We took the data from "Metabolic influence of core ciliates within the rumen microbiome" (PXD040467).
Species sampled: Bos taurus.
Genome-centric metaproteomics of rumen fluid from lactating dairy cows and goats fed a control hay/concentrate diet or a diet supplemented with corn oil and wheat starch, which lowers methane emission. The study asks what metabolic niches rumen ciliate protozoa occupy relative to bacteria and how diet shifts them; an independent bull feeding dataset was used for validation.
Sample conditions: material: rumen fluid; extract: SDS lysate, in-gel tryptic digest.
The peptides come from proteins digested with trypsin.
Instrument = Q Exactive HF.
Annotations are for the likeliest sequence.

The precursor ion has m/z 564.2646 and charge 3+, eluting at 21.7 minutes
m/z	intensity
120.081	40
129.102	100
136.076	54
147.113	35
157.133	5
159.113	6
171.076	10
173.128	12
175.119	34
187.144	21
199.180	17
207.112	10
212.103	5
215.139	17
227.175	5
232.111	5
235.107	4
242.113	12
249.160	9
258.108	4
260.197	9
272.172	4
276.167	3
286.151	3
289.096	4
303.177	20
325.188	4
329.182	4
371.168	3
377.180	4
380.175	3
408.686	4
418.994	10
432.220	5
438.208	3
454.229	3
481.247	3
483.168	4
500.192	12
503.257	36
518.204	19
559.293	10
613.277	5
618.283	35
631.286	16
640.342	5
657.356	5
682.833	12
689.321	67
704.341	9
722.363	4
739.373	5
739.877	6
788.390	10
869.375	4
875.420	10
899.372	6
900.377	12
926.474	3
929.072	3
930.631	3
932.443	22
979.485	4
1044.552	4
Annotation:
| m/z | ion |
|---|---|
| 175.119 | y(1) |
| 303.177 | y(2) |
| 432.220 | y(3) |
| 503.257 | y(4) |
| 618.283 | y(5) |
| 689.321 | y(6) |
| 788.390 | y(7) |
| 875.420 | y(8) |
| 932.443 | y(9) |
| 289.096 | b(2) |
| 518.204 | b(4) |
| 631.286 | b(5) |
| 286.151 | y(2)-NH3 |
| 500.192 | b(4)-H2O |
| 613.277 | b(5)-H2O |
| 258.108 | internal-ADA |
Candidate: QC[Carbamidomethyl]QTLQGSVADAEQR - firm
Elemental formula: C66H111N23O27S | Matched intensity: 36% | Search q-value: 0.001 | From protein: KRT4 protein (KRT4, A4IFP2) | Observed mass: 1689.772 Da | Residues the ladder does not order: Q1-C2, Q3-T4